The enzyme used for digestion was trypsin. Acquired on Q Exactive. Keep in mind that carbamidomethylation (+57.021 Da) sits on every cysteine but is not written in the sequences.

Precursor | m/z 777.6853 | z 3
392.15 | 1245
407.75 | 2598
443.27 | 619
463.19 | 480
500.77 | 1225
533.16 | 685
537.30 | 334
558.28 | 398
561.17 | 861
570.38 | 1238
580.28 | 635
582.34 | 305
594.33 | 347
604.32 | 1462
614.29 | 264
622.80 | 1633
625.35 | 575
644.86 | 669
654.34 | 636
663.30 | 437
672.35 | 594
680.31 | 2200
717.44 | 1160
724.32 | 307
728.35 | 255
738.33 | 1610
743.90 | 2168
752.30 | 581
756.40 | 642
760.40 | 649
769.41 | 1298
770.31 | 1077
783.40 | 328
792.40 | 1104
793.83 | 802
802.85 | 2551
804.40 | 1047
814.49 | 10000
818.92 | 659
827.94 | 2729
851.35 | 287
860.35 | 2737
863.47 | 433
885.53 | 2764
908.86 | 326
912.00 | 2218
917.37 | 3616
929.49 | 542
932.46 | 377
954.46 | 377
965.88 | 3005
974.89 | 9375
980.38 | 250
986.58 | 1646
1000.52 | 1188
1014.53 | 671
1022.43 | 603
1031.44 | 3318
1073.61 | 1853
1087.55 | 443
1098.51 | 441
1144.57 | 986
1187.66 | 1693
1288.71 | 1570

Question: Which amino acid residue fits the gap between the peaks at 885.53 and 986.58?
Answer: gap=101.05; residue=threonine (T); residue mass=101.05

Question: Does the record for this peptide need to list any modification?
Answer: Yes. To be listed: phosphorylation on S3 and phosphorylation on S7.

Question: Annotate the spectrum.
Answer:
407.75	y_7 2+
443.27	y_8 2+
537.30	y_10 2+
561.17	b_5-H2O
570.38	y_5
580.28	b_6-H3PO4
594.33	y_11 2+
644.86	y_12 2+
717.44	y_6
743.90	y_14 2+
814.49	y_7
827.94	y_16-H3PO4 2+
863.47	y_17-H3PO4 2+
885.53	y_8
912.00	y_18-H3PO4 2+
986.58	y_9
1073.61	y_10
1187.66	y_11
1288.71	y_12

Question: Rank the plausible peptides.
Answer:
* ENS(ph)PAVS(ph)PTTNSTAPFGLKPR | 0.99

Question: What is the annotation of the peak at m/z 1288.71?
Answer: m/z 1288.71 is identified as y_12, representing the last 12 residues (TNSTAPFGLKPR), charge 1+.

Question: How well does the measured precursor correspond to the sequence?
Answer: The calculated value is m/z 777.6854, and the resulting error is -0.2 ppm.

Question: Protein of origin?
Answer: Leucine-rich repeat and calponin homology domain-containing protein 1 (LRCH1, Q9Y2L9), residues 530 to 550.

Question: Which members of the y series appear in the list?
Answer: y5, y6, y7, y8, y9, y10, y11, y12 and y14.